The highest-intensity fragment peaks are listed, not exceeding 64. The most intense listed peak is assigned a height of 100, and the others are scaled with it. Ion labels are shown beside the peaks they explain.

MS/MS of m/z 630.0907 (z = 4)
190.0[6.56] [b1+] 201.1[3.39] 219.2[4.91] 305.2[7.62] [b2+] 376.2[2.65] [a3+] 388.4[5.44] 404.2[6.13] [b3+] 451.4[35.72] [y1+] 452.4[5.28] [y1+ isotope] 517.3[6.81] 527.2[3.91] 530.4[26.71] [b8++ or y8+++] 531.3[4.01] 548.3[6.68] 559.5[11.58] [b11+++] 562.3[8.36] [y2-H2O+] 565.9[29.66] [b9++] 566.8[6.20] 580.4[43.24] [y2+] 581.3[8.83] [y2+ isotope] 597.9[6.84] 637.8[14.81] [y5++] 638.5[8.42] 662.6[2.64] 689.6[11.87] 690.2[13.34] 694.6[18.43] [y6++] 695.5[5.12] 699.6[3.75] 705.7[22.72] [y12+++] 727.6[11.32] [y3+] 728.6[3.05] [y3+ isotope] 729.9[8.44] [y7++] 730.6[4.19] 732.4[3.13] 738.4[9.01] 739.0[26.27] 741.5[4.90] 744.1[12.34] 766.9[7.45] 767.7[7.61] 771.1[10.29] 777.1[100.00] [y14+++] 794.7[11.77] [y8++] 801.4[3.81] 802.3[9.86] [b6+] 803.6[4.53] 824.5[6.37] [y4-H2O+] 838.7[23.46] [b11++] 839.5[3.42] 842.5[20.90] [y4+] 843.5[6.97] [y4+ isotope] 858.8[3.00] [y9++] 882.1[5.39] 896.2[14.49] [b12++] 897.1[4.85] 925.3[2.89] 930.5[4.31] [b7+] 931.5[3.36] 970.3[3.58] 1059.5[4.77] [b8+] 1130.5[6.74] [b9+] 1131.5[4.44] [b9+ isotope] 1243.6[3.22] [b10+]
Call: (ac)-M(ox)DVERLQEALK(itraq8)DFEK(itraq8) 99%
Mods: acetylation on the N-terminus, oxidation on M1, an iTRAQ 8-plex tag on K11 and an iTRAQ 8-plex tag on K15
Theoretical neutral mass: 2516.3406 Da
Precursor mass error: -2.7 ppm
Backbone bonds with an ion: 12 of 14
Observed mass: 2516.334 Da

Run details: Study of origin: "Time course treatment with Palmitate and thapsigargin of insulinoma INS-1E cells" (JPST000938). The sample was taken from Rattus rattus. Proteins digested, iTRAQ 8-plex labelled, pooled, fractionated by liquid chromatography (fractions each run separately), analysed by LC-MS/MS on LTQ Orbitrap Velos. Recorded for this sample: material: INS-1E insulinoma cells; strain: INS-1E. enzyme=trypsin. Instrument and fragmentation method: LTQ Orbitrap Velos, CID. The fragment scans are low resolution (about ±0.5 m/z).